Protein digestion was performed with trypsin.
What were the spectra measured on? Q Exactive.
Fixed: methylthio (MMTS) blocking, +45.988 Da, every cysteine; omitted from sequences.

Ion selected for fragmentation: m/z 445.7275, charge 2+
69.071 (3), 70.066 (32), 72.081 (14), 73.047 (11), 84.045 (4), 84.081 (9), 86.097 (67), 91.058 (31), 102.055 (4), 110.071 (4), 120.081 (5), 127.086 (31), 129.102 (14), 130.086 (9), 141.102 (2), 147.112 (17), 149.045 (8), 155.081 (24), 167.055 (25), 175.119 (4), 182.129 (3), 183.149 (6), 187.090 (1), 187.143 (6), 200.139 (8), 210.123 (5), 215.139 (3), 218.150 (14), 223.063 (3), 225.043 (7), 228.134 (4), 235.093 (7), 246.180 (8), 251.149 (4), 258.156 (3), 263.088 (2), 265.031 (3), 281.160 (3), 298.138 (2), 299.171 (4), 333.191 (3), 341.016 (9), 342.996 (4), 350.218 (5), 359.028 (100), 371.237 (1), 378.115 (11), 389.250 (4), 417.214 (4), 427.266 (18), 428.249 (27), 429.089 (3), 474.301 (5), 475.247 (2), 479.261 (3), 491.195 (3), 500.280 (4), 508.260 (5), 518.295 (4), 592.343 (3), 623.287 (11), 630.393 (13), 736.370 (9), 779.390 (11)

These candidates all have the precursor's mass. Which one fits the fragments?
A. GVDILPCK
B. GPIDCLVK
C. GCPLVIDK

B, GPIDCLVK. Totals of matched b and y ions: 2 for A, 7 for B and 3 for C.

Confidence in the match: high
Peak assignments: 86.097: L/I immonium; 70.066: P immonium; 127.086: a2; 155.081: b2; 147.112: y1; 72.081: V immonium; 129.102: y1-18; 623.287: y5; 378.115: IDC internal; 130.086: y1-17; 84.081: K-17 immonium; 736.370: y6; 246.180: y2; 508.260: y4; 417.214: y7^2; 491.195: IDCL internal